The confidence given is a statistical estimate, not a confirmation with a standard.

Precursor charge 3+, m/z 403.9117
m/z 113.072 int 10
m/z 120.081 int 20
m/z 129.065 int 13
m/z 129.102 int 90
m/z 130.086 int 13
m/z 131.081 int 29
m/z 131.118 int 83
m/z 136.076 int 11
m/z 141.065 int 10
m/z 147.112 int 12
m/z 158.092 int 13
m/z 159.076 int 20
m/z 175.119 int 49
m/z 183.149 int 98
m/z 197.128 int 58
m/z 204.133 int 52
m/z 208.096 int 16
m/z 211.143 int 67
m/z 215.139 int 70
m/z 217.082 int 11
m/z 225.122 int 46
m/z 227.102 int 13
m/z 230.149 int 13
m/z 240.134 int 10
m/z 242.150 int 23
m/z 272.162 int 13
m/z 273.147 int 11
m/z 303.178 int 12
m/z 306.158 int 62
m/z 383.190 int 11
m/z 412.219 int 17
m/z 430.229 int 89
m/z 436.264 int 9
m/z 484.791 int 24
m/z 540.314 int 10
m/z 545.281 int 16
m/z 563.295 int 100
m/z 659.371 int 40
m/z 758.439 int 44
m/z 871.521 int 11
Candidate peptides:
1. LQPLVTKPEGK, probability 99%
Formula: C55H96N14O16
Source protein: Transcription factor (DASC09_050850, A0AAV5QU61)
Precursor neutral mass: 1208.713 Da
Order not fixed by the main ion series: L1-Q2, T6-K7, P8-E9
Fragment annotation: 129.102 = y1-18, 130.086 = y1-17, 147.112 = y1, 204.133 = y2, 225.122 = b2-17, 242.150 = b2, 412.219 = y4-18, 430.229 = y4, 436.264 = y8^2, 484.791 = y9^2, 540.314 = y5-18, 659.371 = y6, 758.439 = y7, 871.521 = y8

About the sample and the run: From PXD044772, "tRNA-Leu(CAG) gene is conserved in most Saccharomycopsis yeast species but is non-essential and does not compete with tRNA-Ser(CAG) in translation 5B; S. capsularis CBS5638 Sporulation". Species: Saccharomycopsis capsularis. Protein cleavage by trypsin. Instrument: Q Exactive. The peak lists were processed by MaxQuant, which moves fragments of known charge to their 1+ m/z.